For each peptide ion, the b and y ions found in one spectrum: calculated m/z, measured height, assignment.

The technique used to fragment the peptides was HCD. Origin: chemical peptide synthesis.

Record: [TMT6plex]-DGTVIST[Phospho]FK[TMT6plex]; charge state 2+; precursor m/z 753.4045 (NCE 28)
345.1971 (48) (b(1)); 376.2757 (57) (y(1)); 402.2186 (6) (b(2)); 503.2663 (20) (b(3));
523.3442 (100) (y(2)); 602.3347 (39) (b(4)); 715.4188 (49) (b(5)); 791.3902 (8) (y(4));
802.4508 (15) (b(6)); 904.4742 (7) (y(5)); 1003.5427 (2) (y(6)); 1161.6118 (12) (y(8))

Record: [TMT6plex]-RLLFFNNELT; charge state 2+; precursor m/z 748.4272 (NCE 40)
120.0655 (10) (y(1)); 233.1496 (8) (y(2)); 386.2713 (21) (b(1)); 453.7918 (20) (b(5)^2+);
499.3554 (8) (b(2)); 510.8132 (79) (b(6)^2+); 567.8347 (100) (b(7)^2+); 612.4395 (13) (b(3));
632.3560 (52) (b(8)^2+); 688.8980 (4) (b(9)^2+); 759.5079 (19) (b(4)); 906.5763 (15) (b(5));
1020.6192 (31) (b(6)); 1110.5830 (2) (y(9)); 1134.6621 (21) (b(7)); 1263.7047 (11) (b(8))

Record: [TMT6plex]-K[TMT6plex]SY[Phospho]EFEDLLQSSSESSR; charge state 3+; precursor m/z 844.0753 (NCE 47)
175.1190 (63) (y(1)); 262.1510 (14) (y(2)); 294.2177 (16) (b(1)^2+); 337.7337 (16) (b(2)^2+);
349.1830 (50) (y(3)); 459.2485 (17) (b(3)^2+); 478.2256 (12) (y(4)); 523.7698 (42) (b(4)^2+);
565.2576 (14) (y(5)); 587.4281 (20) (b(1)); 597.3040 (17) (b(5)^2+); 652.2897 (19) (y(6));
661.8253 (28) (b(6)^2+); 674.4601 (5) (b(2)); 719.3388 (100) (b(7)^2+); 739.3217 (39) (y(7));
775.8809 (7) (b(8)^2+); 867.3802 (24) (y(8)); 980.4644 (17) (y(9)); 1046.5323 (3) (b(4));
1093.5483 (17) (y(10)); 1437.6703 (7) (b(7))

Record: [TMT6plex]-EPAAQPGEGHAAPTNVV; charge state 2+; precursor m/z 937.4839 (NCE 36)
217.1547 (1) (y(2)); 359.2128 (63) (b(1)); 432.2453 (1) (y(4)); 456.2656 (5) (b(2));
527.3027 (15) (b(3)); 529.2980 (20) (y(5)); 598.3398 (31) (b(4)); 600.3351 (5) (y(6));
602.3014 (85) (b(10)^2+); 637.8200 (74) (b(11)^2+); 673.3386 (56) (b(12)^2+); 726.3984 (100) (b(5));
772.3887 (2) (b(14)^2+); 808.4312 (2) (y(8)); 823.4511 (2) (b(6)); 829.4102 (8) (b(15)^2+);
865.4526 (3) (y(9)); 878.9444 (3) (b(16)^2+); 880.4726 (5) (b(7)); 1009.5152 (18) (b(8));
1066.5366 (28) (b(9)); 1148.5695 (6) (y(12)); 1203.5956 (12) (b(10)); 1274.6327 (12) (b(11));
1345.6698 (8) (b(12)); 1515.7550 (1) (y(16))

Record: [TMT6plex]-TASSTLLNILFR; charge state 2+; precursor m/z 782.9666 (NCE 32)
175.1190 (100) (y(1)); 322.1874 (20) (y(2)); 331.2179 (89) (b(1)); 402.2550 (61) (b(2));
435.2714 (18) (y(3)); 489.2870 (36) (b(3)); 548.3555 (12) (y(4)); 576.3190 (21) (b(4));
662.3984 (21) (y(5)); 677.3668 (40) (b(5)); 775.4825 (31) (y(6)); 790.4508 (75) (b(6));
888.5665 (21) (y(7)); 903.5349 (52) (b(7)); 989.6143 (27) (y(8)); 1017.5778 (80) (b(8));
1076.6462 (31) (y(9)); 1130.6619 (51) (b(9)); 1163.6783 (61) (y(10)); 1234.7155 (83) (y(11));
1243.7460 (38) (b(10)); 1390.8143 (26) (b(11))

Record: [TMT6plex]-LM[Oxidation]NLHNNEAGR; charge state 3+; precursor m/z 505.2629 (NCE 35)
175.1190 (15) (y(1)); 232.1404 (5) (y(2)); 303.1775 (26) (y(3)); 343.2543 (15) (b(1));
399.1861 (34) (y(7)^2+); 427.7414 (6) (b(5)^2+); 432.2201 (14) (y(4)); 455.7281 (4) (y(8)^2+);
484.7629 (6) (b(6)^2+); 490.2897 (16) (b(2)); 512.7496 (2) (y(9)^2+); 541.7844 (5) (b(7)^2+);
546.2631 (39) (y(5)); 604.3326 (44) (b(3)); 606.3057 (6) (b(8)^2+); 660.3060 (100) (y(6));
717.4167 (23) (b(4)); 797.3649 (22) (y(7)); 854.4756 (1) (b(5)); 910.4490 (1) (y(8))

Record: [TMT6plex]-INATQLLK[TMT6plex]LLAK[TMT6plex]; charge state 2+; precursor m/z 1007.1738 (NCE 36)
343.2543 (64) (b(1)); 376.2757 (100) (y(1)); 447.3128 (57) (y(2)); 457.2972 (40) (b(2));
528.3343 (32) (b(3)); 560.3969 (40) (y(3)); 572.4151 (8) (y(6)^2+); 629.3820 (31) (b(4));
670.9370 (43) (b(8)^2+); 673.4810 (38) (y(4)); 727.4789 (47) (b(9)^2+); 743.5103 (9) (y(9)^2+);
757.4406 (38) (b(5)); 779.0288 (6) (y(10)^2+); 784.0210 (48) (b(10)^2+); 819.5396 (25) (b(11)^2+);
836.0503 (34) (y(11)^2+); 870.5247 (40) (b(6)); 983.6087 (31) (b(7)); 1030.7389 (30) (y(5));
1143.8229 (19) (y(6)); 1256.9070 (15) (y(7)); 1340.8666 (24) (b(8)); 1486.0133 (11) (y(9))

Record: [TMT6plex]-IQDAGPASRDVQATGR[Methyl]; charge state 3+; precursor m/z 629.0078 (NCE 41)
189.1346 (31) (y(1)); 246.1561 (8) (y(2)); 343.2543 (26) (b(1)); 347.2037 (9) (y(3));
418.2408 (17) (y(4)); 458.7516 (2) (y(8)^2+); 471.3128 (14) (b(2)); 502.2676 (3) (y(9)^2+);
546.2994 (17) (y(5)); 563.3143 (3) (b(9)^2+); 586.3398 (77) (b(3)); 614.8233 (7) (y(12)^2+);
620.8278 (19) (b(10)^2+); 645.3679 (29) (y(6)); 650.3419 (100) (y(13)^2+); 657.3769 (16) (b(4));
670.3620 (6) (b(11)^2+); 707.8553 (6) (y(14)^2+); 714.3984 (54) (b(5)); 734.3913 (15) (b(12)^2+);
760.3948 (19) (y(7)); 769.9099 (5) (b(13)^2+); 771.8846 (12) (y(15)^2+); 820.4337 (4) (b(14)^2+);
848.9444 (4) (b(15)^2+); 882.4882 (8) (b(7))

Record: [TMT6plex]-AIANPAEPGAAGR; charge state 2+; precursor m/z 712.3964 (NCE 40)
175.1190 (16) (y(1)); 232.1404 (4) (y(2)); 301.2073 (82) (b(1)); 303.1775 (4) (y(3));
374.2146 (3) (y(4)); 414.2914 (48) (b(2)); 431.2361 (3) (y(5)); 485.3285 (34) (b(3));
528.2889 (100) (y(6)); 599.3714 (61) (b(4)); 657.3315 (4) (y(7)); 696.4242 (5) (b(5));
728.3686 (5) (y(8)); 767.4613 (12) (b(6)); 825.4213 (32) (y(9)); 896.5039 (14) (b(7));
939.4643 (10) (y(10)); 1010.5014 (18) (y(11)); 1123.5854 (9) (y(12))

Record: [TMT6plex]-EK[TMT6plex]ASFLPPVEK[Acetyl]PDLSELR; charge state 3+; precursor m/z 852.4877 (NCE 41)
175.1190 (37) (y(1)); 288.2030 (51) (y(2)); 358.7390 (4) (b(2)^2+); 359.2128 (8) (b(1));
394.2575 (14) (b(3)^2+); 415.2243 (4) (y(7)^2+); 437.7736 (100) (b(4)^2+); 504.2776 (8) (y(4));
511.3078 (94) (b(5)^2+); 567.8498 (41) (b(6)^2+); 616.3762 (4) (b(7)^2+); 617.3617 (77) (y(5));
711.3854 (6) (y(12)^2+); 716.4707 (14) (b(2)); 732.3887 (10) (y(6)); 787.5078 (15) (b(3));
829.4414 (47) (y(7)); 874.5399 (33) (b(4)); 999.5469 (18) (y(8)); 1021.6083 (29) (b(5));
1128.5895 (13) (y(9)); 1134.6923 (12) (b(6)); 1227.6580 (5) (y(10)); 1324.7107 (21) (y(11));
1421.7634 (10) (y(12))